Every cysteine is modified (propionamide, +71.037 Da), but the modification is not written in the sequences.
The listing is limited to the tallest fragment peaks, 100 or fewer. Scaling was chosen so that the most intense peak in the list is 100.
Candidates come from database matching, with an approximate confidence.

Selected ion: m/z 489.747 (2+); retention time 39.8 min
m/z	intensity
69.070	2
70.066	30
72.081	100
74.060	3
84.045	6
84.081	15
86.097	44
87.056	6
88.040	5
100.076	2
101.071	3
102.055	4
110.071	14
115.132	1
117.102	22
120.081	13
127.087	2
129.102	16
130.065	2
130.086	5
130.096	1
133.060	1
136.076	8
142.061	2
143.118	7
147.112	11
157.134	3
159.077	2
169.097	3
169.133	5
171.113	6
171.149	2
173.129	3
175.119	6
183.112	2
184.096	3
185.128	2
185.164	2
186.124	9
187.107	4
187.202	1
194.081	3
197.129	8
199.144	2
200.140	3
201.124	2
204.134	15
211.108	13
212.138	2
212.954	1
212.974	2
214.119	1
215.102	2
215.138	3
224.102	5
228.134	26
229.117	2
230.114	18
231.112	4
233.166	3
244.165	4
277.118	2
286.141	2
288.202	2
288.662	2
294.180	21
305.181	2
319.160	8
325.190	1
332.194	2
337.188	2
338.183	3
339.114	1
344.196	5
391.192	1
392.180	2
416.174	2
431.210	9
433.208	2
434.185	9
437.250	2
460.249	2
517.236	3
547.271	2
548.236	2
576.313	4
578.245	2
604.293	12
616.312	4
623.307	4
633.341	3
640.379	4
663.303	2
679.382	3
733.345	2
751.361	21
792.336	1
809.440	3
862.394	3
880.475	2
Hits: {"VQFGIDN[Deamidated]GK": "99%"}
PTMs: deamidation on N7
Chemical formula: C43H67N11O15
Matched intensity: 57%
Backbone bonds with an ion: 7 of 8
Protein match: Pyruvate kinase (PKLR, A0AAA9SCU3)
Location: 533-541
Protein's organism: Bos taurus
Measured neutral mass: 977.479 Da
What each peak is:
  147.112 y1
  204.134 y2
  319.160 y3
  434.185 y4
  547.271 y5
  604.293 y6
  751.361 y7
  228.134 b2
  129.102 y1-H2O
  130.086 y1-NH3
  186.124 y2-H2O
  187.107 y2-NH3
  416.174 y4-H2O
  733.345 y7-H2O
  862.394 y8-NH3
  431.210 y8-H2O++
  211.108 b2-NH3
  200.140 a2
  143.118 internal-GI-CO
  171.113 internal-GI
  201.124 internal-ID-CO
  229.117 internal-ID
  286.141 internal-GID
  433.208 internal-FGID
  72.081 imm V
  84.045 imm Q-NH3
  84.081 imm K-NH3
  86.097 imm L/I
  88.040 imm D
  101.071 imm Q
  120.081 imm F

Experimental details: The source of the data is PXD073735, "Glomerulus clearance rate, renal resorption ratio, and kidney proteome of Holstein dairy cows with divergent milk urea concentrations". Species: Bos taurus. The proteins had been digested by trypsin. Data were collected on Q Exactive HF.